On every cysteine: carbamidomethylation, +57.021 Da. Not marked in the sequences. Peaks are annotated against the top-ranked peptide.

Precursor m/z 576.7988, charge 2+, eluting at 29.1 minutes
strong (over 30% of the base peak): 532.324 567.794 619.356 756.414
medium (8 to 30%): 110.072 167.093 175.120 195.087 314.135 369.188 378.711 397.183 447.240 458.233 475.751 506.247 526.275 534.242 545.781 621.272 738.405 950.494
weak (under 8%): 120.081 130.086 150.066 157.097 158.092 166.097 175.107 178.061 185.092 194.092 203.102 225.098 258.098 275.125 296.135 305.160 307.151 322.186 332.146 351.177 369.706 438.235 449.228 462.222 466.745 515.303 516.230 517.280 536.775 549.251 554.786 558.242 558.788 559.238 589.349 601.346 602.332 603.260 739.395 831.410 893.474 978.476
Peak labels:
| m/z | ion |
|---|---|
| 175.120 | y1+ |
| 322.186 | y2+ |
| 532.324 | y4+ |
| 619.356 | y5+ |
| 756.414 | y6+ |
| 378.711 | y6++ |
| 893.474 | y7+ |
| 447.240 | y7++ |
| 950.494 | y8+ |
| 475.751 | y8++ |
| 526.275 | y9++ |
| 203.102 | b2+ |
| 397.183 | b4+ |
| 534.242 | b5+ |
| 621.272 | b6+ |
| 831.410 | b8+ |
| 978.476 | b9+ |
| 158.092 | y1-NH3+ |
| 305.160 | y2-NH3+ |
| 601.346 | y5-H2O+ |
| 602.332 | y5-NH3+ |
| 738.405 | y6-H2O+ |
| 739.395 | y6-NH3+ |
| 369.706 | y6-H2O++ |
| 438.235 | y7-H2O++ |
| 466.745 | y8-H2O++ |
| 185.092 | b2-H2O+ |
| 516.230 | b5-H2O+ |
| 603.260 | b6-H2O+ |
| 175.107 | a2+ |
| 369.188 | a4+ |
| 506.247 | a5+ |
| 567.794 | prec-H2O++ |
| 167.093 | int. GH-CO |
| 195.087 | int. GH |
| 225.098 | int. HS |
| 275.125 | int. HH |
| 296.135 | int. TGH |
| 332.146 | int. GHH |
| 110.072 | imm H |
| 120.081 | imm F |
ID: TTGHHSPLFR, 0.99
PTMs: none
Formula: C51H77N17O14
Mass error: -0.5 ppm
Bond coverage: 8 of 9
Protein: Chitinase-3-like protein 1 (CHI3L1, P36222)
Species: Homo sapiens
Residues the ladder does not order: P7-L8

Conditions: In terms of species, the sample is from Homo sapiens. Ions fragmented via HCD.